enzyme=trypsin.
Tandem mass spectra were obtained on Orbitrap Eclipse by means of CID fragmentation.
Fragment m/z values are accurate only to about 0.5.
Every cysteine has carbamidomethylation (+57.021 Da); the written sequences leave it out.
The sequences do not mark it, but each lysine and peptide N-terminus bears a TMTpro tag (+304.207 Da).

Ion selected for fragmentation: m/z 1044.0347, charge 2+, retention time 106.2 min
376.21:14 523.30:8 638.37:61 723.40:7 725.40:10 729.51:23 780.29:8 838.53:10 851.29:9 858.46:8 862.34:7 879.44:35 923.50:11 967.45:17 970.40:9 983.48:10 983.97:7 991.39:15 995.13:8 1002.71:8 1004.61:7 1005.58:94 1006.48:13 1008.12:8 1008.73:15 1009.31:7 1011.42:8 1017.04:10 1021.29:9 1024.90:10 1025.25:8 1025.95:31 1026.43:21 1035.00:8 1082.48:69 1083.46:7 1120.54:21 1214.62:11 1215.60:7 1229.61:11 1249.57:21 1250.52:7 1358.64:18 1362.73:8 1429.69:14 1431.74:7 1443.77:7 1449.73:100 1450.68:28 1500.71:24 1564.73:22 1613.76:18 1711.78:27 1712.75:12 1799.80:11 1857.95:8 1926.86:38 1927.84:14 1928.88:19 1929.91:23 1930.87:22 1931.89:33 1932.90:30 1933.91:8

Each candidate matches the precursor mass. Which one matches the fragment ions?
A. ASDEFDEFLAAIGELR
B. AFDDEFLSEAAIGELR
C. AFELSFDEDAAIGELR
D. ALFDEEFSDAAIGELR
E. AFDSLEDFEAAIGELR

AFDSLEDFEAAIGELR, listed as E. A count of matched b and y ions gives 8 for A, 15 for B, 10 for C, 9 for D and 22 for E.

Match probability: 99%
Interpreted peaks: [(376.21, "b1"), (523.30, "b2"), (638.37, "b3"), (725.40, "b4"), (729.51, "y7"), (838.53, "b5"), (858.46, "y8"), (967.45, "b6"), (1005.58, "y9"), (1006.48, "y9 13C"), (1035.00, "parent-H2O++"), (1082.48, "b7"), (1083.46, "b7 13C"), (1120.54, "y10"), (1229.61, "b8"), (1249.57, "y11"), (1250.52, "y11 13C"), (1358.64, "b9"), (1362.73, "y12"), (1429.69, "b10"), (1431.74, "y13-H2O"), (1449.73, "y13"), (1450.68, "y13 13C"), (1500.71, "b11"), (1564.73, "y14"), (1613.76, "b12"), (1711.78, "y15"), (1712.75, "y15 13C"), (1799.80, "b14")]